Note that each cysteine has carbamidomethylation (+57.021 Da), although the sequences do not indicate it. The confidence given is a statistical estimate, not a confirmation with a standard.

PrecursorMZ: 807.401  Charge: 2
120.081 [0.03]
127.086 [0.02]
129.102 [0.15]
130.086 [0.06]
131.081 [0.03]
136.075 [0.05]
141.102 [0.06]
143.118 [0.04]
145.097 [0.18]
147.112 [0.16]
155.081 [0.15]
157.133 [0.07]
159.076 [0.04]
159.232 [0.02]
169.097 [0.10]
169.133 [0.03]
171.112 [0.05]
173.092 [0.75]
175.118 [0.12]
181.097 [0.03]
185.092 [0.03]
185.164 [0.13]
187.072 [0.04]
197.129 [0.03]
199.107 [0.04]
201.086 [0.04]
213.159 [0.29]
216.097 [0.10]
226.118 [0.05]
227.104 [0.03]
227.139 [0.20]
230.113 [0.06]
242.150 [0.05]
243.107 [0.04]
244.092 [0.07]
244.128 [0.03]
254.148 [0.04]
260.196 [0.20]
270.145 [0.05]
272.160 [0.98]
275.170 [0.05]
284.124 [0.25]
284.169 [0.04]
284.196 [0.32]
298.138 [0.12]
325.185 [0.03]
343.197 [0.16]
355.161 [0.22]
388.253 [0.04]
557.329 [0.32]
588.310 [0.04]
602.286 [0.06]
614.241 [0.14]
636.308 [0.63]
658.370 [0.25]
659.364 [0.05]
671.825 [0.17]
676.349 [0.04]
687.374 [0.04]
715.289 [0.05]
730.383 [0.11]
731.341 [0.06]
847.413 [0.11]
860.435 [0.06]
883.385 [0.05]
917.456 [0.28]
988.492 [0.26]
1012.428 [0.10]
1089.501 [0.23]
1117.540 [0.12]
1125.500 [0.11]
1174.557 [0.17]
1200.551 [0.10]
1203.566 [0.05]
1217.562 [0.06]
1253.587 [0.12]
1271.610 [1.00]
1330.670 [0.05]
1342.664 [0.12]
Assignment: TAVAPGEAGSDTPAELK (prob. 0.99)
Molecular formula: C68H112N18O27
Bonds covered: 12 of 16
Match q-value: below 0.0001
Species: Phaeocystis antarctica
Observed mass: 1612.787 Da
Fragment ions: {"y(1)-H2O": 129.102, "y(1)-NH3": 130.086, "internal-AP-CO": 141.102, "internal-AV-CO": 143.118, "a(2)": 145.097, "y(1)": 147.112, "b(2)-H2O": 155.081, "internal-GE-CO": 159.076, "internal-AP": 169.097, "internal-AV": 171.112, "b(2)": 173.092, "internal-TP-H2O": 181.097, "internal-GE": 187.072, "internal-TP": 199.107, "internal-EA": 201.086, "internal-AGS": 216.097, "internal-APG": 226.118, "internal-AVA": 242.150, "b(3)-H2O": 254.148, "y(2)": 260.196, "internal-TPA": 270.145, "b(3)": 272.160, "internal-PGE": 284.124, "internal-PAE": 298.138, "b(4)-H2O": 325.185, "b(4)": 343.197, "internal-APGE": 355.161, "y(5)": 557.329, "y(13)²⁺": 636.308, "y(6)": 658.370, "y(14)²⁺": 671.825, "y(8)": 860.435, "y(9)": 917.456, "y(10)": 988.492, "y(11)": 1117.540, "y(12)": 1174.557, "y(13)": 1271.610}

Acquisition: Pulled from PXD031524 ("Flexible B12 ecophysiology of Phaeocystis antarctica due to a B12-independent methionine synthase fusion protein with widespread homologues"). The sample originates from Phaeocystis antarctica. For digestion, trypsin was used. Measured on Q Exactive.